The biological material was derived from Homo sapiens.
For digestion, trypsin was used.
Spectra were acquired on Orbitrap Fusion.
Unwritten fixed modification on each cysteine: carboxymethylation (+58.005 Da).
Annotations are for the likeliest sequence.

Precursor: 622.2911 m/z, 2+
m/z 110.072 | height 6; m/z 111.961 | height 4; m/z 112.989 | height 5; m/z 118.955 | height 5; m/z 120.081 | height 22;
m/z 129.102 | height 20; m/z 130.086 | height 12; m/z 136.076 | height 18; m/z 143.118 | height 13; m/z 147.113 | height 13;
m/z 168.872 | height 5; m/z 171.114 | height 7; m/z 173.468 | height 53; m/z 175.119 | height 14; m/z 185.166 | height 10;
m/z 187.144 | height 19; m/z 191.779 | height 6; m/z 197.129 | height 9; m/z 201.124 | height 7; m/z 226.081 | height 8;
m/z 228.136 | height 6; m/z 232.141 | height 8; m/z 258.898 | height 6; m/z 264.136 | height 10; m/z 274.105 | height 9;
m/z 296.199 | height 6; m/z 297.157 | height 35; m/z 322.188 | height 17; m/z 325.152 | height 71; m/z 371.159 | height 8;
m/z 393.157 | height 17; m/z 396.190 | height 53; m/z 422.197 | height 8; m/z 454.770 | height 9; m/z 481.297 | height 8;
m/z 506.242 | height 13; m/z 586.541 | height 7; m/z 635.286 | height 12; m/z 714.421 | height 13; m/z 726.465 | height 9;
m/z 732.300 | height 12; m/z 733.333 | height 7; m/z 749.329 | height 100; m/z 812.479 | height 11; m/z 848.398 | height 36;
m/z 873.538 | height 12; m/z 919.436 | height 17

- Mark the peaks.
  y1 +R	175.119
y2 +G	232.141
y3 +C	393.157
y4 +L	506.242
y5 +E	635.286
y6 +N	749.329
y7 +V	848.398
y8 +A	919.436
b2 +[-17.0265]-QN	226.081
b3 +V	325.152
b4 +A	396.190
y6-17	732.300
a3	297.157
internal-VA-28	143.118
internal-VA	171.114

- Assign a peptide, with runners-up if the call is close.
  [-17.0265]-QNVAVNELCGR
ID confidence: very high, 99%
Other contenders: none

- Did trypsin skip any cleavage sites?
  No, none.

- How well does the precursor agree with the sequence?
  A theoretical m/z of 622.2904 puts the error at +1.1 ppm.